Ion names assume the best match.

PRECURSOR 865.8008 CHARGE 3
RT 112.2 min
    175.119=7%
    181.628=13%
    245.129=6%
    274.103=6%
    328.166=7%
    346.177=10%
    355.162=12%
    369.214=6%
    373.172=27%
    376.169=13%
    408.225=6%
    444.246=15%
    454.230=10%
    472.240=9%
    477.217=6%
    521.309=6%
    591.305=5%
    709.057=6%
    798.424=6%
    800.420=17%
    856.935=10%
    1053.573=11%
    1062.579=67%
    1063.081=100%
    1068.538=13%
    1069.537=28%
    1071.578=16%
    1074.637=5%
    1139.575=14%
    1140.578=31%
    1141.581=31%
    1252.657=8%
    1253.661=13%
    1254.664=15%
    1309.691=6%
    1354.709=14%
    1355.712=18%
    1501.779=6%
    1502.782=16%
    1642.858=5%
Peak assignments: 1071.58 [y(9)] | 1309.69 [y(11)] | 1642.86 [y(14)] | 1062.58 [y(19)^2] | 373.17 [b(4)] | 472.24 [b(5)] | 1053.57 [y(9)-18] | 355.16 [b(4)-18] | 454.23 [b(5)-18] | 444.25 [a(5)] | 274.10 [int GSE] | 369.21 [int PGTI] | 1063.08 [y(19)^2 iso1]
Likeliest peptide: VGSEVPGTIISFVTHPWDVSLVQK
Probability correct: 0.60
Probable co-eluting peptide: MPFTLAGDVFELNFK [z=2] - 376.17 [b(3)] | 408.23 [y(3)] | 477.22 [b(4)] | 521.31 [y(4)] | 1068.54 [y(9)] | 1139.58 [y(10)] | 1252.66 [y(11)]

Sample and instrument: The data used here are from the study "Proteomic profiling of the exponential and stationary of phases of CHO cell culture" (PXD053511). Material from Cricetulus griseus was analysed. Sample details: strain: CHO-K1GS (non-antibody producing); material: cell pellet; medium: CD FortiCHO with 4 mM L-glutamine; treatment: cycloheximide before harvest; dose: 100 µg/ml for 5 min; time: 96 h (exponential phase). Cleaved with trypsin. The fragmentation method was HCD, and the measurements were made on Orbitrap Eclipse.